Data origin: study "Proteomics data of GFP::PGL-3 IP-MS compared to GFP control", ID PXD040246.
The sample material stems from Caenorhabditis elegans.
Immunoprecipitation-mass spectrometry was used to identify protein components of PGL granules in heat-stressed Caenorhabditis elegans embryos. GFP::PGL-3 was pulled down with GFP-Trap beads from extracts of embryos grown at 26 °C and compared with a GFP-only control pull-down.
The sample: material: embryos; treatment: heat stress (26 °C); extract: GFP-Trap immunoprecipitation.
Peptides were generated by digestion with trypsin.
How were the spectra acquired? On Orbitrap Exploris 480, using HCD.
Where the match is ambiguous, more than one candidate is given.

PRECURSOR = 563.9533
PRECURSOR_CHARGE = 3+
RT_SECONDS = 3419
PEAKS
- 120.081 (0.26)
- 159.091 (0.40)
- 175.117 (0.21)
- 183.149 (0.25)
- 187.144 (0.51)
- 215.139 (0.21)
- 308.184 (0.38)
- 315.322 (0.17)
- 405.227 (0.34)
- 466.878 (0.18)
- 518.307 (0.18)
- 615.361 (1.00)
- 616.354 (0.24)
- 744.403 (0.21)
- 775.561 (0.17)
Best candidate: TLWSITEDEPLVMR
Confidence: 0.90
Formula: C75H120N18O24S
Calculated mass: 1688.8444 Da
Bonds covered: 6 of 13
Protein: DUF2013 domain-containing protein (CELE_F41G3.6, Q20287)
Location: 214-227
Organism: Caenorhabditis elegans
Residues whose order the peaks leave open: T1-L2, W3-D8, V12-M13
What each peak is: 159.091 is immonium W, 175.117 is y1, 187.144 is a2, 215.139 is b2, 308.184 is y5^2, 405.227 is y3, 518.307 is y4, 615.361 is y5, 744.403 is y6